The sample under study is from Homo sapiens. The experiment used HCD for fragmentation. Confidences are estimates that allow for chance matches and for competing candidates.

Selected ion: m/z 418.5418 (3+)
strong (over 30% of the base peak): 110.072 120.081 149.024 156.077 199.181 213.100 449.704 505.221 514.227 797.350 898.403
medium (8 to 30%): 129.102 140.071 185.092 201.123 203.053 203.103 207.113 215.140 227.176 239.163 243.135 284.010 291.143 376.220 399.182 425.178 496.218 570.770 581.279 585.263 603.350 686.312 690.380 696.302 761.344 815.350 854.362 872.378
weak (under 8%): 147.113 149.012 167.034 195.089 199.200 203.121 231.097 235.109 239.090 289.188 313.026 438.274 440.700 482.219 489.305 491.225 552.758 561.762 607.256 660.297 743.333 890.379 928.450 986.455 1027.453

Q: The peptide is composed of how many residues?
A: Peptide length = 11 residues.

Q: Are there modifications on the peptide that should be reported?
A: No, none.

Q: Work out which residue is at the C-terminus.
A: Histidine, symbol H.

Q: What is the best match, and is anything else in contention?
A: LLETTDRPDGH (firm, 99%)

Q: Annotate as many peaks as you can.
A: 199.181 a2, 505.221 y9-H2O++, 156.077 y1, 797.350 y7, 514.227 y9++, 449.704 y8++, 213.100 y2, 110.072 immonium H, 898.403 y8, 215.140 int(LE-CO), 227.176 b2, 696.302 y6, 570.770 y10++, 243.135 int(LE), 581.279 y5, 291.143 y5++, 425.178 y4, 399.182 y7++, 185.092 int(TT-H2O), 203.103 int(TT), 440.700 y8-H2O++, 195.089 y2-H2O, 231.097 int(ET), 561.762 y10-H2O++, 1027.453 y9

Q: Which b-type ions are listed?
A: b2.

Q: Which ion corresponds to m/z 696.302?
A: The annotation at m/z 696.302 is y6, which stands for the last 6 residues (DRPDGH), charge 1+.

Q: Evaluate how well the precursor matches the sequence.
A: Theoretical m/z = 418.5422, thus error = -1.0 ppm.